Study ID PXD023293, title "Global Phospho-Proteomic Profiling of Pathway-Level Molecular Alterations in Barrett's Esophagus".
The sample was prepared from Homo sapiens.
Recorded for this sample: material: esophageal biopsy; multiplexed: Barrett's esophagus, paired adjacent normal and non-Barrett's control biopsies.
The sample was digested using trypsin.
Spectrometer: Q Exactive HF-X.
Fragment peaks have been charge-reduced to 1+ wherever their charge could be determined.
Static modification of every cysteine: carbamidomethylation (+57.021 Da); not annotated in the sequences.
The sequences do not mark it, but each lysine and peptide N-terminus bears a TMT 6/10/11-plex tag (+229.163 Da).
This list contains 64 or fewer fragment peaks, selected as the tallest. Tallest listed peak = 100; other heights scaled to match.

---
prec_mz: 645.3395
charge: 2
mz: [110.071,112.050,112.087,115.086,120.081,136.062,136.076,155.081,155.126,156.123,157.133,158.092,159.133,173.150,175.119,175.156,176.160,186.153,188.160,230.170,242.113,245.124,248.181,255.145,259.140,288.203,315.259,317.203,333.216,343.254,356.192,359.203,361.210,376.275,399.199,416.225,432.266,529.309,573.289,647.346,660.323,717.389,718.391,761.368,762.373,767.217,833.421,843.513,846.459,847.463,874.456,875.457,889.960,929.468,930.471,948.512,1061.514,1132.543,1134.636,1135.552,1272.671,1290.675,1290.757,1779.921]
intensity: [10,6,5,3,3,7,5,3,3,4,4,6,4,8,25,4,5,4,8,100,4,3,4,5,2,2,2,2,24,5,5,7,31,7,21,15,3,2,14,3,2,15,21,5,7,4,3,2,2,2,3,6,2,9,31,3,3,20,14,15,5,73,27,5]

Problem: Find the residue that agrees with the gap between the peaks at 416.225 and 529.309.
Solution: Delta = 113.084; match: leucine or isoleucine (L/I) (residue mass 113.084).

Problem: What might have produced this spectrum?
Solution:
1. MPDSTLPGSR 0.99

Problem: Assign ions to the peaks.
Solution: 230.170: tag ion | 361.210: b1 | 175.119: y1 | 333.216: a1 | 399.199: y4-NH3 | 717.389: y7 | 416.225: y4 | 573.289: b3 | 929.468: y9 | 158.092: y1-NH3 | 112.087: Imm-R-NH3 | 761.368: b5 | 242.113: PGS internal | 245.124: y2-NH3 | 874.456: b6 | 529.309: y5 | 660.323: b4 | 846.459: a6

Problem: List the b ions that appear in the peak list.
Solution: b1, b3, b4, b5 and b6.

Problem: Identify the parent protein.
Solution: Prostaglandin F2 receptor negative regulator (PTGFRN, Q9P2B2), residues 320 to 329.

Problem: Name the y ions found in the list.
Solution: y1, y4, y5, y7 and y9.

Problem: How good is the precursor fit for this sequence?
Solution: By calculation the m/z is 645.3397, which means an error of -0.3 ppm.